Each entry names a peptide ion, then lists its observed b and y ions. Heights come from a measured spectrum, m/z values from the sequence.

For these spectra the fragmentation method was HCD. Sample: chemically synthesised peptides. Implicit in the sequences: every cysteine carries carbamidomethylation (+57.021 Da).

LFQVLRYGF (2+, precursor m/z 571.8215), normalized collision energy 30
166.086; 50 = y_1
223.108; 8 = y_2
261.160; 27 = b_2
386.171; 5 = y_3
389.218; 23 = b_3
441.745; 3 = y_7++
488.287; 5 = b_4
489.282; 2 = b_8++
542.272; 20 = y_4
655.356; 47 = y_5
754.425; 68 = y_6
757.472; 8 = b_6
882.483; 100 = y_7
977.557; 6 = b_8

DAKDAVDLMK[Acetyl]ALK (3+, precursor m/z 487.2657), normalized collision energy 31
147.113; 27 = y_1
187.071; 7 = b_2
260.197; 19 = y_2
315.166; 10 = b_3
316.694; 12 = y_5++
331.234; 27 = y_3
358.167; 3 = b_7++
373.236; 2 = y_6++
430.193; 17 = b_4
501.230; 62 = b_5
501.340; 85 = y_4
573.315; 3 = y_10++
600.299; 24 = b_6
632.380; 100 = y_5
715.326; 55 = b_7
745.464; 34 = y_6
828.410; 13 = b_8
860.491; 49 = y_7
959.450; 6 = b_9

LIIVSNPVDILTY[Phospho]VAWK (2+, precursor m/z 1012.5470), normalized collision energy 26
147.113; 4 = y_1
227.175; 45 = b_2
333.192; 9 = y_2
340.259; 43 = b_3
404.229; 10 = y_3
439.328; 17 = b_4
503.298; 8 = y_4
526.360; 8 = b_5
640.403; 7 = b_6
692.849; 17 = y_11++
746.327; 9 = y_5
749.871; 5 = y_12++
842.921; 6 = y_14++
847.375; 17 = y_6
899.463; 10 = y_15++
951.551; 3 = b_9
960.459; 28 = y_7
1073.543; 10 = y_8
1188.570; 21 = y_9
1287.638; 11 = y_10
1384.691; 100 = y_11
1498.734; 24 = y_12
1585.766; 36 = y_13
1684.835; 8 = y_14

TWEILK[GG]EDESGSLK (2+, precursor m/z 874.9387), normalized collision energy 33
147.113; 9 = y_1
260.197; 9 = y_2
288.134; 99 = b_2
347.229; 6 = y_3
404.250; 12 = y_4
417.177; 100 = b_3
491.282; 22 = y_5
530.261; 25 = b_4
553.770; 6 = y_9++
610.312; 10 = y_10++
620.325; 22 = y_6
643.345; 5 = b_5
731.375; 5 = y_12++
735.352; 31 = y_7
864.395; 68 = y_8
885.483; 5 = b_6
1014.525; 5 = b_7
1106.532; 74 = y_9
1219.616; 73 = y_10
1332.701; 41 = y_11
1461.743; 33 = y_12
1489.681; 5 = b_12

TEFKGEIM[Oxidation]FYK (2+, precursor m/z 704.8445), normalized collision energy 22
147.113; 8 = y_1
231.098; 26 = b_2
310.176; 8 = y_2
378.166; 14 = b_3
457.245; 4 = y_3
476.726; 3 = b_8++
506.261; 5 = b_4
516.265; 10 = y_8++
550.260; 3 = b_9++
563.282; 2 = b_5
589.799; 100 = y_9++
604.280; 5 = y_4
631.792; 2 = b_10++
654.321; 6 = y_10++
692.325; 6 = b_6
717.364; 6 = y_5
805.409; 3 = b_7
846.407; 2 = y_6
903.428; 38 = y_7
952.444; 3 = b_8
1031.523; 10 = y_8
1099.513; 5 = b_9
1178.591; 9 = y_9

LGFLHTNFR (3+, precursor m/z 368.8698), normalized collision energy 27
171.113; 8 = b_2
175.119; 7 = y_1
318.181; 5 = b_3
322.187; 5 = y_2
337.672; 100 = y_5++
394.214; 39 = y_6++
436.230; 18 = y_3
467.748; 15 = y_7++
496.259; 96 = y_8++
537.278; 90 = y_4
674.337; 86 = y_5
787.421; 22 = y_6

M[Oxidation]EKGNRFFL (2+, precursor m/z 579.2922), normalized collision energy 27
132.102; 15 = y_1
277.085; 25 = b_2
279.170; 12 = y_2
366.677; 5 = b_6++
405.180; 7 = b_3
440.211; 25 = b_7++
441.253; 36 = y_7++
462.202; 5 = b_4
505.775; 10 = y_8++
513.745; 67 = b_8++
582.340; 4 = y_4
696.383; 10 = y_5
732.346; 6 = b_6
753.404; 100 = y_6
879.414; 4 = b_7
881.499; 57 = y_7
1010.542; 7 = y_8
1026.483; 9 = b_8

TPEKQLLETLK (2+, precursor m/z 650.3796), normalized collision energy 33
147.113; 51 = y_1
199.108; 33 = b_2
260.197; 27 = y_2
328.150; 19 = b_3
361.245; 30 = y_3
405.740; 1 = b_7++
456.245; 14 = b_4
470.261; 5 = b_8++
486.808; 18 = y_8++
490.287; 22 = y_4
520.785; 10 = b_9++
551.329; 13 = y_9++
577.327; 2 = b_10++
584.304; 10 = b_5
599.856; 100 = y_10++
603.371; 23 = y_5
697.388; 10 = b_6
716.455; 30 = y_6
810.472; 11 = b_7
844.514; 42 = y_7
939.515; 12 = b_8
972.609; 37 = y_8
1040.562; 14 = b_9
1101.651; 24 = y_9
1153.646; 6 = b_10
1198.704; 4 = y_10

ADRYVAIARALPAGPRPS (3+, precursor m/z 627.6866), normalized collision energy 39
106.050; 6 = y_1
187.071; 10 = b_2
203.103; 100 = y_2
341.188; 9 = y_7++
343.172; 11 = b_3
395.216; 2 = b_7++
456.257; 4 = y_4
508.785; 18 = b_9++
513.278; 11 = y_5
544.304; 7 = b_10++
546.817; 6 = y_11++
584.315; 13 = y_6
600.846; 11 = b_11++
603.359; 7 = y_12++
605.304; 6 = b_5
638.878; 27 = y_13++
676.341; 21 = b_6
681.368; 58 = y_7
684.891; 9 = b_13++
688.412; 21 = y_14++
713.402; 26 = b_14++
761.928; 3 = b_15++
769.944; 24 = y_15++
789.425; 15 = b_7
794.452; 9 = y_8
839.979; 5 = b_16++
860.462; 6 = b_8
865.489; 16 = y_9
888.505; 3 = b_17++